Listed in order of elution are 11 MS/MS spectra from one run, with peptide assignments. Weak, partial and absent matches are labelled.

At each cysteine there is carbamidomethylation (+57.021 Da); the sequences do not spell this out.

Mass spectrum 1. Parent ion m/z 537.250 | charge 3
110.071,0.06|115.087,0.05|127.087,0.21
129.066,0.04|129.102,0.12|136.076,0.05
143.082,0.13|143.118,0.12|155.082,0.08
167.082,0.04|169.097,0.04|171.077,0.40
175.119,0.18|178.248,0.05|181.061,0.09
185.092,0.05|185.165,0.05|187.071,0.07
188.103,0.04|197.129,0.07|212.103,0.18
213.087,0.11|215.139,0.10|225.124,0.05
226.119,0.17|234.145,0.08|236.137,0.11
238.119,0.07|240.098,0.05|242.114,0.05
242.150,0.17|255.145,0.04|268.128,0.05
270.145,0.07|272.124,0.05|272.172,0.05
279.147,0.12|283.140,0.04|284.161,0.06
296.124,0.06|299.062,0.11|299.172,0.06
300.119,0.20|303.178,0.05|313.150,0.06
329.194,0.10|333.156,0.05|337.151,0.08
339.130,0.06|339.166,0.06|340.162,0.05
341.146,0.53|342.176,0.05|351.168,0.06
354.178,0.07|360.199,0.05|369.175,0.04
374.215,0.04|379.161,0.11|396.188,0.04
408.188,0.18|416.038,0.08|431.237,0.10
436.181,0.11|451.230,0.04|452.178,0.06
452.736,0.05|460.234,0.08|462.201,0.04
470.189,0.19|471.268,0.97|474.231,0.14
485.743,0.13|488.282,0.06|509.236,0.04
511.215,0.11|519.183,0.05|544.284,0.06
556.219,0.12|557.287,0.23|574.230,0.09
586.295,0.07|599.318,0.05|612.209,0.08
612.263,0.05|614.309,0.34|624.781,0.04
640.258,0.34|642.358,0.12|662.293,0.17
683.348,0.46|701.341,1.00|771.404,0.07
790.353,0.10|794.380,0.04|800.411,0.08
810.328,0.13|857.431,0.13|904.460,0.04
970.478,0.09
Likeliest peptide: ELGCGGPQQPDPAAGR (prob. 90%)
Chemical formula: C65H104N22O24S; Explained intensity: 20%; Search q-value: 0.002; Protein's organism: Homo sapiens
Interpreted peaks:
175.119 → y1
215.139 → a2
225.124 → b2-H2O
236.137 → y5^2
303.178 → y3
342.176 → y7^2
374.215 → y4
471.268 → y5
556.219 → b6-H2O
574.230 → b6
586.295 → y6
683.348 → y7
794.380 → y8-NH3

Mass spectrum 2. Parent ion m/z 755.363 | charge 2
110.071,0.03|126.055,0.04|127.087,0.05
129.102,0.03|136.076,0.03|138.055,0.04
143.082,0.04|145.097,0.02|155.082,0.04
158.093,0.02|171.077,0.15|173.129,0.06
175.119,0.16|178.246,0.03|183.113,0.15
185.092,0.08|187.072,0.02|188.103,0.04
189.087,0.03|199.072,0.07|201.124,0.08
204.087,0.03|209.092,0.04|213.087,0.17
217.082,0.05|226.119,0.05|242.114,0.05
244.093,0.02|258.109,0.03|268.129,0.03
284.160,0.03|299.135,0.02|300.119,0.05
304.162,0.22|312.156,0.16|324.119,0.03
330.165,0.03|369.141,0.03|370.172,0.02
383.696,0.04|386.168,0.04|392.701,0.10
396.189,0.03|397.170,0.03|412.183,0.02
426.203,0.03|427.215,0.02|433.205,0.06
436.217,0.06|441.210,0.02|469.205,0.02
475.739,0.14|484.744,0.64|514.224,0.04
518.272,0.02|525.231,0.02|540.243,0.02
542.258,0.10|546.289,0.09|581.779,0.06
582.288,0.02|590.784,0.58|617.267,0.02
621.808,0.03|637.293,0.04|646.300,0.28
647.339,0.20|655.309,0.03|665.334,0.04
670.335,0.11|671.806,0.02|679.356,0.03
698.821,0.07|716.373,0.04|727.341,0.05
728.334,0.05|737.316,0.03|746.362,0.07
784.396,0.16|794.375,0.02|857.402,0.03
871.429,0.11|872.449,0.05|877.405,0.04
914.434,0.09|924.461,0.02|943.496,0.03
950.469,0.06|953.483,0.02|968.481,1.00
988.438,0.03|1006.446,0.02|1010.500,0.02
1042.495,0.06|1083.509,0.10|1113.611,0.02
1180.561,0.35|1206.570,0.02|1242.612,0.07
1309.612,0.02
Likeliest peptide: LSEPDPSHTLEER (prob. 99%)
Chemical formula: C63H100N18O25; Explained intensity: 72%; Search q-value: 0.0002; Protein's organism: Homo sapiens
Interpreted peaks:
110.071 → H immonium
158.093 → y1-NH3
173.129 → a2
175.119 → y1
183.113 → b2-H2O
185.092 → internal PS
189.087 → internal SE-CO
199.072 → internal SE-H2O
201.124 → b2
213.087 → internal PD
217.082 → internal SE
300.119 → internal DPS
304.162 → y2
312.156 → b3-H2O
330.165 → b3
383.696 → y6-H2O^2
392.701 → y6^2
397.170 → internal PDPS
427.215 → b4
433.205 → y3
436.217 → y7^2
475.739 → y8-H2O^2
484.744 → y8^2
542.258 → y9^2
546.289 → y4
581.779 → y10-H2O^2
590.784 → y10^2
646.300 → y11-H2O^2
647.339 → y5
655.309 → y11^2
698.821 → y12^2
746.362 → p-H2O^2
784.396 → y6
871.429 → y7
950.469 → y8-H2O
968.481 → y8
1083.509 → y9
1180.561 → y10
1206.570 → b11
1309.612 → y11

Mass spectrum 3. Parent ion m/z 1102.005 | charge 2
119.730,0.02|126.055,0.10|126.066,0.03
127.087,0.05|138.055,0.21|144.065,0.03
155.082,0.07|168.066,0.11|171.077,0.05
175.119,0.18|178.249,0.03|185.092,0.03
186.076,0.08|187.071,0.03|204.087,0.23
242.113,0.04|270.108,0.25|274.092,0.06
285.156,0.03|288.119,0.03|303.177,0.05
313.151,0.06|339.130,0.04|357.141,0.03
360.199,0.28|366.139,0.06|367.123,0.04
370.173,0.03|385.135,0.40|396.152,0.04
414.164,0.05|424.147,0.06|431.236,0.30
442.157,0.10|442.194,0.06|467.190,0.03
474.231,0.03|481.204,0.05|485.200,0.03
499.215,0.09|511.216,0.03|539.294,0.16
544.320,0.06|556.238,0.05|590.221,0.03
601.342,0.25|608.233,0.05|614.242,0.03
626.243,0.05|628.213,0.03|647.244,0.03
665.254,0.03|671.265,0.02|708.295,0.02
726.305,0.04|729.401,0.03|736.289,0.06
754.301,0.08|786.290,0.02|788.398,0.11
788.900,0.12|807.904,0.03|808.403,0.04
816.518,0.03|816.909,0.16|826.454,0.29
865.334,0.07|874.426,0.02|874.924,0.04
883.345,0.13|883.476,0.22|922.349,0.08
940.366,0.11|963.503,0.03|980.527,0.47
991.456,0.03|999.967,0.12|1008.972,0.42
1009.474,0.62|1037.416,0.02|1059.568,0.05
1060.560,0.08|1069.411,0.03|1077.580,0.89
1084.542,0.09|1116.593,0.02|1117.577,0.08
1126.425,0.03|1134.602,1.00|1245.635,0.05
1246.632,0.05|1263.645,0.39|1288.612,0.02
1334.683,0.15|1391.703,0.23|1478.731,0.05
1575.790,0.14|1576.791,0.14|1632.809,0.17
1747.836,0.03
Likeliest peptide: GEPGDDGPSGAEGPPGPQGLAGQR (prob. 99%)
Chemical formula: C90H139N29O36; Explained intensity: 77%; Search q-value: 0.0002; Protein's organism: Homo sapiens
Interpreted peaks:
127.087 → internal PG-CO
155.082 → internal PG
175.119 → y1
185.092 → internal PS
187.071 → b2
242.113 → internal GPS
270.108 → internal PGD
303.177 → y2
313.151 → internal PSGA
357.141 → internal DGPS
360.199 → y3
385.135 → internal PGDD
431.236 → y4
442.157 → internal PGDDG
442.194 → internal PSGAE
499.215 → internal PSGAEG
544.320 → y5
601.342 → y6
729.401 → y7
788.398 → y17^2
788.900 → y17^2 M+1
807.904 → y18-H2O^2
808.403 → y18-NH3^2
816.909 → y18^2
826.454 → y8
874.426 → y19^2
874.924 → y19^2 M+1
883.476 → y9
922.349 → b11-H2O
940.366 → b11
963.503 → y10-NH3
980.527 → y10
999.967 → y22-H2O^2
1008.972 → y22^2
1009.474 → y22^2 M+1
1060.560 → y11-NH3
1069.411 → b12
1077.580 → y11
1117.577 → y12-NH3
1126.425 → b13
1134.602 → y12
1245.635 → y13-H2O
1246.632 → y13-H2O M+1
1263.645 → y13
1334.683 → y14
1391.703 → y15
1478.731 → y16
1575.790 → y17
1576.791 → y17 M+1
1632.809 → y18
1747.836 → y19

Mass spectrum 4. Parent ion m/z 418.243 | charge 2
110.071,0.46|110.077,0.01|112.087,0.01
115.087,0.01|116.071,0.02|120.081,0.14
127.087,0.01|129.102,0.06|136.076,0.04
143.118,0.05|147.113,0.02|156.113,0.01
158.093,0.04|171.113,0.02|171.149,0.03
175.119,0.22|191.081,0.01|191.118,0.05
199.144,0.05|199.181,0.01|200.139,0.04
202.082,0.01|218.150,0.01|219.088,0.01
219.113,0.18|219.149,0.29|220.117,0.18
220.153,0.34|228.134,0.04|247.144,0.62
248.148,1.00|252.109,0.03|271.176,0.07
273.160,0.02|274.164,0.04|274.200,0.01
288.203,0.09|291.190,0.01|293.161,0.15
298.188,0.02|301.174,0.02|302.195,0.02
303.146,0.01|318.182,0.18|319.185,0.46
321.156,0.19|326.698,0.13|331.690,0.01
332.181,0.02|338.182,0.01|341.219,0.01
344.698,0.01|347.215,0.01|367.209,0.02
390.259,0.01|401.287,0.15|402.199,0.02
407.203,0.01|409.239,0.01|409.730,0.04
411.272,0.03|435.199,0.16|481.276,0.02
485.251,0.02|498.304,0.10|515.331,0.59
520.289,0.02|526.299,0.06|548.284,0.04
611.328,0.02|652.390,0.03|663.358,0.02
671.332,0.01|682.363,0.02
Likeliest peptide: no peptide assigned

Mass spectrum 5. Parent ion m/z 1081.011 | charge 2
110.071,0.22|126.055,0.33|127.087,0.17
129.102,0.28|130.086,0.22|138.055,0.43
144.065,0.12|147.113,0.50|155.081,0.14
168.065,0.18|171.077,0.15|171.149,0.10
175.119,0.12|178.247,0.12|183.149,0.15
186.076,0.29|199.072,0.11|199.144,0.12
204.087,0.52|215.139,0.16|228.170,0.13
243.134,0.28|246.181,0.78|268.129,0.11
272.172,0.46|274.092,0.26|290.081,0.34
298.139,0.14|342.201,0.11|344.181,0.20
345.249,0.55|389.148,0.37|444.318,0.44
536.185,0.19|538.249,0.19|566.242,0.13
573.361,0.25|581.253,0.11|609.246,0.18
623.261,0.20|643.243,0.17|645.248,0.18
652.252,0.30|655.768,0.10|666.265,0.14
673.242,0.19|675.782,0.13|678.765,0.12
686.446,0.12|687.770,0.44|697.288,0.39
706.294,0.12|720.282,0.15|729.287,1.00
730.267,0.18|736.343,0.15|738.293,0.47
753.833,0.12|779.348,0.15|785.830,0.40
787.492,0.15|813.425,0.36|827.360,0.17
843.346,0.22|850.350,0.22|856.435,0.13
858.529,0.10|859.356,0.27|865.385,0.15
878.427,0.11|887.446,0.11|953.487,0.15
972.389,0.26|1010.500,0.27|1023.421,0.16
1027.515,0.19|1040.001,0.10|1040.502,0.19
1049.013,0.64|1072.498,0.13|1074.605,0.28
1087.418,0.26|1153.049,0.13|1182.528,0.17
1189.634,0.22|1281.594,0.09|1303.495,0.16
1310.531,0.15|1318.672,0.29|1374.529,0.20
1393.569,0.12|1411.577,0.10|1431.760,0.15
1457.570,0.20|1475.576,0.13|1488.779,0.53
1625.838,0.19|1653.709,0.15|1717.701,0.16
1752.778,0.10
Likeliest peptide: CEVM(+15.99)HGIEDSEATLEVVVK (prob. 99%)
Chemical formula: C90H149N23O34S2; Explained intensity: 67%; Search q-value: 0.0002; Protein's organism: Homo sapiens
Interpreted peaks:
110.071 → H immonium
129.102 → y1-H2O
130.086 → y1-NH3
147.113 → y1
171.149 → internal VV-CO
199.144 → internal VV
215.139 → internal TL
228.170 → y2-H2O
243.134 → internal IE
246.181 → y2
290.081 → b2
342.201 → internal LEV
344.181 → internal TLE
345.249 → y3
389.148 → b3
444.318 → y4
536.185 → b4
573.361 → y5
609.246 → b5-CH4SO
643.243 → b11-H2O^2
645.248 → a5
652.252 → b11^2
666.265 → b6-CH4SO
673.242 → b5
678.765 → b12-H2O^2
686.446 → y6
687.770 → b12^2
729.287 → b13-H2O^2
730.267 → b6
738.293 → b13^2
779.348 → b7-CH4SO
785.830 → b14-H2O^2
787.492 → y7
813.425 → y15^2
843.346 → b7
850.350 → b15-H2O^2
858.529 → y8
859.356 → b15^2
878.427 → y16-NH3^2
972.389 → b8
1023.421 → b9-CH4SO
1049.013 → p-CH4SO^2
1072.498 → p-NH3^2
1074.605 → y10
1087.418 → b9
1189.634 → y11
1303.495 → b11
1310.531 → b12-CH4SO
1318.672 → y12
1374.529 → b12
1411.577 → b13-CH4SO
1431.760 → y13
1457.570 → b13-H2O
1475.576 → b13
1488.779 → y14
1625.838 → y15
1653.709 → b15-CH4SO
1717.701 → b15
1752.778 → b16-CH4SO

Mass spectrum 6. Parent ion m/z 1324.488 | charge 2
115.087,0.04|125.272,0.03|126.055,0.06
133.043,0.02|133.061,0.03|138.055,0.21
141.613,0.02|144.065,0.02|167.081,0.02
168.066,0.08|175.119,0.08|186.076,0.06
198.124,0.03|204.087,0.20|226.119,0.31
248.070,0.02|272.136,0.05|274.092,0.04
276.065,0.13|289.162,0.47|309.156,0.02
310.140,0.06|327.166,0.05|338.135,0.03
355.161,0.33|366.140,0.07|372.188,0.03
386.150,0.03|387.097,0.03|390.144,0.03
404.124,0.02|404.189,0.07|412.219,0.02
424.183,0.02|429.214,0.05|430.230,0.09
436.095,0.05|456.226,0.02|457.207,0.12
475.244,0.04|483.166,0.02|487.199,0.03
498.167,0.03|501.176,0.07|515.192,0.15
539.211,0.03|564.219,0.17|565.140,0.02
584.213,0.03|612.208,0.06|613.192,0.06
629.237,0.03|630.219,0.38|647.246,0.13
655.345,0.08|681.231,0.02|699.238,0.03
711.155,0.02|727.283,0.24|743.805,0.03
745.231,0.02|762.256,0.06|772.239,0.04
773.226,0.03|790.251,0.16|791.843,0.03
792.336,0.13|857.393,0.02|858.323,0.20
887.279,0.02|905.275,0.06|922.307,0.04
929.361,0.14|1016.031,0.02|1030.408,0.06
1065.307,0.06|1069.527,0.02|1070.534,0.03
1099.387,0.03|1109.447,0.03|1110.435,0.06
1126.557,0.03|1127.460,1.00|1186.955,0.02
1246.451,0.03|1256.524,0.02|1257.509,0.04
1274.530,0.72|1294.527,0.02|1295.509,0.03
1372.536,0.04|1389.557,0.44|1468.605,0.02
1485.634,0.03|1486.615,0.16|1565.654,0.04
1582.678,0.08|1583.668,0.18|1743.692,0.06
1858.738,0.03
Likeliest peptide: no peptide assigned

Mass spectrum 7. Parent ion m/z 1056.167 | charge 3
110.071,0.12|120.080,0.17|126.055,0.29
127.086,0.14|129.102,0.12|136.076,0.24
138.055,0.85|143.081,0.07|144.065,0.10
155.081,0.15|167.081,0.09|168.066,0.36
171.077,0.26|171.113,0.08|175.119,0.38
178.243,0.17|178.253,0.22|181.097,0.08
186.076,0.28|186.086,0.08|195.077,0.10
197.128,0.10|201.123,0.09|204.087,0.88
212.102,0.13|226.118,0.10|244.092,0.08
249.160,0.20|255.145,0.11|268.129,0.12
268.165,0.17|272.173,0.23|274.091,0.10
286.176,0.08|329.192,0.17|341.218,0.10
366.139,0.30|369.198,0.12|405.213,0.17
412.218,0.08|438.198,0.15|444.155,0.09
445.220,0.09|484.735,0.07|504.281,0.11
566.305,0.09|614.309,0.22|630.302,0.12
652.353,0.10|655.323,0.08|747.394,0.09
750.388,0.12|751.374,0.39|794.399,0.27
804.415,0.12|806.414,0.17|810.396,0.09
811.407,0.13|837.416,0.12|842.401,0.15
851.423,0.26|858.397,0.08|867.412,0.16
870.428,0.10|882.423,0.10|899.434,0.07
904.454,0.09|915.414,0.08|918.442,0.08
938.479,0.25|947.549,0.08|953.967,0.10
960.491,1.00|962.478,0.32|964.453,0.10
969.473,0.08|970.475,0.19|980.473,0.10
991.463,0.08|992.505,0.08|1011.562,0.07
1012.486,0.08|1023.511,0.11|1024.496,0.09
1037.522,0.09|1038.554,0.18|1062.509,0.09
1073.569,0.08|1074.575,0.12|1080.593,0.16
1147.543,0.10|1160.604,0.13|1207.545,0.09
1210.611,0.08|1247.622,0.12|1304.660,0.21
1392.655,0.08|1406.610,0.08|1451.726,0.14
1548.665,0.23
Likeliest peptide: unknown

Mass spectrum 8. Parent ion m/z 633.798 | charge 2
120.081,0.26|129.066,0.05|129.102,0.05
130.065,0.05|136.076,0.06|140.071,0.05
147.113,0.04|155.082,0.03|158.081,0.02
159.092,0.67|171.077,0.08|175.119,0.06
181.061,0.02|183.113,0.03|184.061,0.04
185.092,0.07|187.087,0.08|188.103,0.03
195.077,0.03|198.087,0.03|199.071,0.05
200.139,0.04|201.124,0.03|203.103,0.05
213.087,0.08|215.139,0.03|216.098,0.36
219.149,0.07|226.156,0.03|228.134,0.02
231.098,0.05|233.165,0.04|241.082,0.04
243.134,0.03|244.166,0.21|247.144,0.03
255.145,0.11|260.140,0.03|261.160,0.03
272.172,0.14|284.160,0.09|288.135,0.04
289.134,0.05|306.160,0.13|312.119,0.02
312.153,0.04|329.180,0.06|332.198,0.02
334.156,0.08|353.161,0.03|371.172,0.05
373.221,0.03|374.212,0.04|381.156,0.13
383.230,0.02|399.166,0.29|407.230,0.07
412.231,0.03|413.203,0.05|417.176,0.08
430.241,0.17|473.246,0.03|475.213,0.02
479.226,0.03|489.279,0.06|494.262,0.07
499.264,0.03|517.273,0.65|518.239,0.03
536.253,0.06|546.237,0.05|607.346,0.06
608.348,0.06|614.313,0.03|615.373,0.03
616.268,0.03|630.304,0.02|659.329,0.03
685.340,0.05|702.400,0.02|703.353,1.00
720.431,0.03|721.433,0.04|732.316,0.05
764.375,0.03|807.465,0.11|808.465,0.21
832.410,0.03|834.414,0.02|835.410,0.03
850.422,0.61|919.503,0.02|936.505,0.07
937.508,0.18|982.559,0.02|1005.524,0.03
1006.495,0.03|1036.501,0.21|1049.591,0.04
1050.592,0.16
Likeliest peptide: ETWFWSGTPR (prob. 99%)
Chemical formula: C60H79N15O16; Explained intensity: 55%; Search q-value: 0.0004; Protein's organism: Homo sapiens
Interpreted peaks:
120.081 → F immonium
159.092 → W immonium
175.119 → y1
203.103 → a2
213.087 → b2-H2O
231.098 → b2
255.145 → y2-NH3
260.140 → internal TW-CO
272.172 → y2
288.135 → internal TW
306.160 → internal WF-CO
334.156 → internal WF
373.221 → y3
399.166 → b3-H2O
412.231 → y4-H2O
417.176 → b3
430.241 → y4
499.264 → y5-H2O
517.273 → y5
546.237 → b4-H2O
685.340 → y6-H2O
703.353 → y6
732.316 → b5-H2O
832.410 → y7-H2O
850.422 → y7
1036.501 → y8
Likely interfering peptide: TNLESILSYPK, charge 2, m/z 632.84; its peaks: y1 147.113, b2 216.098, y2 244.166, b3 329.180, y3 407.230, y4 494.262, y5 607.346, y6 720.431, y7 807.465, y8 936.505, y9 1049.591

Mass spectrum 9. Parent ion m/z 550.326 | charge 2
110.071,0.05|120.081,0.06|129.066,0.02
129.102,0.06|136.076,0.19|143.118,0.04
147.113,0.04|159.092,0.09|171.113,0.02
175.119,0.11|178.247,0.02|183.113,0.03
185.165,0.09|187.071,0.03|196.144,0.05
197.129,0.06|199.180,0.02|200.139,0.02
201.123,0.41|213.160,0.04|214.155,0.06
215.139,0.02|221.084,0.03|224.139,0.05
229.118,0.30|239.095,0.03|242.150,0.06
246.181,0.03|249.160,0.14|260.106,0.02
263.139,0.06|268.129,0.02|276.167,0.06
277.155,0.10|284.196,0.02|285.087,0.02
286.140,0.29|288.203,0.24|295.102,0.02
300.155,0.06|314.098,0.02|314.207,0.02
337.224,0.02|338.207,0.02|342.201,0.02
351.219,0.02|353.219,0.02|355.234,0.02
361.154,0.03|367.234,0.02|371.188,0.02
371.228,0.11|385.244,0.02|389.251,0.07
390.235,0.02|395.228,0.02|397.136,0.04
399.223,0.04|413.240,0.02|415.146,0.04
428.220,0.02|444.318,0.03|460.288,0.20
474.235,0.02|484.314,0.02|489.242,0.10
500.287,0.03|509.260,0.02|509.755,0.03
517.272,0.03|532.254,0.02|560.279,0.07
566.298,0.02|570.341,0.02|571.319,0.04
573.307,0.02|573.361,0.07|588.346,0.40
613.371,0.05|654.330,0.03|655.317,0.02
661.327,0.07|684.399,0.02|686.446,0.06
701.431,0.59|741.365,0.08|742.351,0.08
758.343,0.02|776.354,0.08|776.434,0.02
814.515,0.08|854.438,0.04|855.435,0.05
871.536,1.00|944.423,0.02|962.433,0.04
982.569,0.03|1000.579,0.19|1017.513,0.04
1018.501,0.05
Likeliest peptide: VEGLLQALTR (prob. 99%)
Chemical formula: C48H86N14O15; Explained intensity: 59%; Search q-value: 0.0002; Protein's organism: Homo sapiens
Interpreted peaks:
143.118 → internal GL-CO
171.113 → internal GL
175.119 → y1
187.071 → internal EG
197.129 → internal LT-H2O
201.123 → a2
214.155 → internal LQ-CO
215.139 → internal LT
229.118 → b2
242.150 → internal LQ
268.129 → b3-H2O
276.167 → y2
284.196 → internal GLL
286.140 → b3
300.155 → internal EGL
351.219 → y6^2
355.234 → internal LLQ
371.228 → a4
389.251 → y3
399.223 → b4
413.240 → internal EGLL
460.288 → y4
570.341 → y5-H2O
571.319 → y5-NH3
588.346 → y5
684.399 → y6-NH3
701.431 → y6
814.515 → y7
871.536 → y8
982.569 → y9-H2O
1000.579 → y9

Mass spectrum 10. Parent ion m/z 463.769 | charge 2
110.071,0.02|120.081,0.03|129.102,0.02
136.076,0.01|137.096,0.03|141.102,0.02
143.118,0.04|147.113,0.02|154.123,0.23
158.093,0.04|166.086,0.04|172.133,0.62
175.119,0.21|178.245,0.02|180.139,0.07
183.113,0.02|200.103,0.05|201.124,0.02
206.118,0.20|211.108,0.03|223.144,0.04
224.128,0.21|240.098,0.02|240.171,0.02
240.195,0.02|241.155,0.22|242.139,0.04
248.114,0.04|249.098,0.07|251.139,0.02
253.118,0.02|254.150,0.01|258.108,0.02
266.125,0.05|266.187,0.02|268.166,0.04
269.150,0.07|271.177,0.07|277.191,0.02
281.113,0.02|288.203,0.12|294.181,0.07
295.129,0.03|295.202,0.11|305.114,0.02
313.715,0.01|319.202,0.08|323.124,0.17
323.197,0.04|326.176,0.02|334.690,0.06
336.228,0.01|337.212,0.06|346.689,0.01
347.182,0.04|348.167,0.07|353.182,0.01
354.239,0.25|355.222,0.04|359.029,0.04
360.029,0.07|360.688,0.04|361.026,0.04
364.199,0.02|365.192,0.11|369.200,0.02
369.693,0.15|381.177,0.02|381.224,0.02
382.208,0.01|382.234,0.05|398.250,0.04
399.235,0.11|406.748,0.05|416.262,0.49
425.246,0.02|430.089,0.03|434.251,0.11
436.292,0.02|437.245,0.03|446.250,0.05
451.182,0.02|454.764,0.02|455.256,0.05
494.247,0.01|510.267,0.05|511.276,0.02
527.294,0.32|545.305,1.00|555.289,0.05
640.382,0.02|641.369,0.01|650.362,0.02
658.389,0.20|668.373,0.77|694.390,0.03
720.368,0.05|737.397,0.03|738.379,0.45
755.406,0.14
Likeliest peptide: no peptide assigned

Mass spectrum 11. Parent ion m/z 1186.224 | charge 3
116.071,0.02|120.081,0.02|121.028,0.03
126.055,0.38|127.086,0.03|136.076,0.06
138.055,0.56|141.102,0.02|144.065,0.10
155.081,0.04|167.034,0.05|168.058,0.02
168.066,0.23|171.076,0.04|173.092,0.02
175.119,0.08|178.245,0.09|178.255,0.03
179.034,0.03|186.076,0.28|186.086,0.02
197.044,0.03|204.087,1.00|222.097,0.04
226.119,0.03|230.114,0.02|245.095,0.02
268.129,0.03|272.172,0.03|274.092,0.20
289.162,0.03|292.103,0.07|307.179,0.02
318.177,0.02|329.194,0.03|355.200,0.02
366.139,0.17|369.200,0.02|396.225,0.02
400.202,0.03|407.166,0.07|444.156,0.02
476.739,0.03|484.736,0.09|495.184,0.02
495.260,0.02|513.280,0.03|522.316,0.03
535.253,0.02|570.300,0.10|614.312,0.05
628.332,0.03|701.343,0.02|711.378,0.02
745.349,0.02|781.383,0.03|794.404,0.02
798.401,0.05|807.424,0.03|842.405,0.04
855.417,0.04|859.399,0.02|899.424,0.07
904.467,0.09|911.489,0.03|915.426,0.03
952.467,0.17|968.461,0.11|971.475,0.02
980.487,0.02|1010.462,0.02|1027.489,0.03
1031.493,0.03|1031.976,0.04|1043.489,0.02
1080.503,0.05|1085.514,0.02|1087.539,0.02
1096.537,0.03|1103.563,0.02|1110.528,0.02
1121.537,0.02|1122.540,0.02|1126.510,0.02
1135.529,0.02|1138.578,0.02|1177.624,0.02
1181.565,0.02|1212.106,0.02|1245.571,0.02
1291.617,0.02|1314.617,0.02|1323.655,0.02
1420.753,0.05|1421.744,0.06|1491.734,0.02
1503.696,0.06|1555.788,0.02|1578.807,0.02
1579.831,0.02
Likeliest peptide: no reliable match

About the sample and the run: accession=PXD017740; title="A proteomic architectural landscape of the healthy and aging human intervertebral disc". The sample was obtained from Homo sapiens. The sample: material: intervertebral disc; extract: 4M guanidine hydrochloride extract, tryptic peptides; fraction: high pH reversed-phase fraction 2. Protease for the digest: trypsin. Mass spectrometer: Orbitrap Fusion Lumos. Fragmentation method: HCD.